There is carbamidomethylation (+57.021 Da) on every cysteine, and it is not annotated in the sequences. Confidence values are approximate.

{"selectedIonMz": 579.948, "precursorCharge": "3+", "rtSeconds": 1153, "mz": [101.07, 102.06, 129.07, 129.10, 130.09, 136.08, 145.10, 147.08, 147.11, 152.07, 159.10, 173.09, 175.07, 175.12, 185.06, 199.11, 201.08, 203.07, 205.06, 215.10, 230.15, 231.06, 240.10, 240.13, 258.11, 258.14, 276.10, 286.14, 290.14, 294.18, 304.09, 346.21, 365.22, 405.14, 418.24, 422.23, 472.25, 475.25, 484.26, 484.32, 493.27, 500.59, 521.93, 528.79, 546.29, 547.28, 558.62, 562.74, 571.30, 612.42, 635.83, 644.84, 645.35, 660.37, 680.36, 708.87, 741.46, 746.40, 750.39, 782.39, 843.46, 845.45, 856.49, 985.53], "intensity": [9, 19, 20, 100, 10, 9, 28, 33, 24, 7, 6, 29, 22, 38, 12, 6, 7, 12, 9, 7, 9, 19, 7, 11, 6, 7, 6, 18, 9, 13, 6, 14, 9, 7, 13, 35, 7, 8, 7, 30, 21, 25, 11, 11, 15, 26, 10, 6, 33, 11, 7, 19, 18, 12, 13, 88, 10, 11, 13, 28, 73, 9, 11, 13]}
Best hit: SSM[Oxidation]GAESTKPTVAEAQK
Reliability: 0.99
Lower-ranked matches: nothing close
Molecular formula: C70H120N20O29S
Calculated monoisotopic mass: 1736.8251 Da
Intensity explained: 54%
Bonds covered: 11 of 16
Species: Marchantia polymorpha
What each peak is: Imm-Q = 101.07; Imm-E = 102.06; y1-H2O = 129.10; y1-NH3 = 130.09; a2 = 147.08; y1 = 147.11; b2 = 175.07; b3-CH4SO = 258.11; y2-NH3 = 258.14; internal M[Oxidation]GA = 276.10; b3-H2O = 304.09; y3 = 346.21; internal M[Oxidation]GAE = 405.14; y8++ = 422.23; y4 = 475.25; y15+++ = 521.93; y5 = 546.29; prec-CH4SO+++ = 558.62; y12-H2O++ = 635.83; y12++ = 644.84; y6 = 645.35; y13++ = 680.36; y14++ = 708.87; y7 = 746.40; y15-CH4SO++ = 750.39; y15++ = 782.39; y8 = 843.46
Probable second peptide in the scan: TAEDEKPLVR, charge 2, m/z 579.31; its peaks: b2 = 173.09; y1 = 175.12; y4 = 484.32; y5 = 612.42; y6 = 741.46; y7 = 856.49; y8 = 985.53

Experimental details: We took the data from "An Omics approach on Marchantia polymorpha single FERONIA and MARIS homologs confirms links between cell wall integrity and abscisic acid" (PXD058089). In terms of species, the sample is from Marchantia polymorpha. Recorded for this sample: run type: fraction series; material: thallus with rhizoids; pooled conditions: Tak-1, Tak-2, Mpfer-1, Mpmri-1; extract: strong cation exchange fractionation; fraction: SCX fraction 5. Proteins were cut into peptides with trypsin. Setup: Q Exactive Plus, HCD.